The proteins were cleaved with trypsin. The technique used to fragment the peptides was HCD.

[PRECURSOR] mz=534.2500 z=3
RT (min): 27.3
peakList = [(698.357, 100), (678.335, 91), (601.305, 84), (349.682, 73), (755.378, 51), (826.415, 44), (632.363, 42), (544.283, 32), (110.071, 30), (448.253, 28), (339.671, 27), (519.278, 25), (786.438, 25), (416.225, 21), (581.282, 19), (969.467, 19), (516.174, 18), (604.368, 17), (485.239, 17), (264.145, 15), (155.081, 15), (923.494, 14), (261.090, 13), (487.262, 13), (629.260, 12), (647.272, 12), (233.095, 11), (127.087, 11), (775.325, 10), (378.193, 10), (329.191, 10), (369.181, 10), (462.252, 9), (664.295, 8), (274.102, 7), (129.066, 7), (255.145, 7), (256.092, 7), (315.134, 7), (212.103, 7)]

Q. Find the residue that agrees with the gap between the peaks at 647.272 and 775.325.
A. The gap is 128.053, which matches glutamine (Q), residue mass 128.059.

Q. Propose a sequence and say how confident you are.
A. MEDGTLQAGPGGASGPR, near certain, 99%

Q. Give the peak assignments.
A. 127.087 (GP-CO internal) | 129.066 (AG internal) | 155.081 (GP internal) | 212.103 (GPG internal) | 233.095 (a2) | 255.145 (y2-NH3) | 256.092 (DGT-H2O internal) | 261.090 (b2) | 274.102 (DGT internal) | 329.191 (y3) | 349.682 (y8++) | 378.193 (y9++) | 416.225 (y4) | 487.262 (y5) | 516.174 (b5-H2O) | 544.283 (y6) | 601.305 (y7) | 629.260 (b6-H2O) | 647.272 (b6) | 698.357 (y8) | 755.378 (y9) | 775.325 (b7) | 826.415 (y10)
Apparently also in the isolation window: RPQHLPGHPGWYR (3+), giving 519.278 (b4) | 581.282 (y4) | 632.363 (b5) | 678.335 (y5) | 786.438 (b7) | 923.494 (b8) | 969.467 (y8)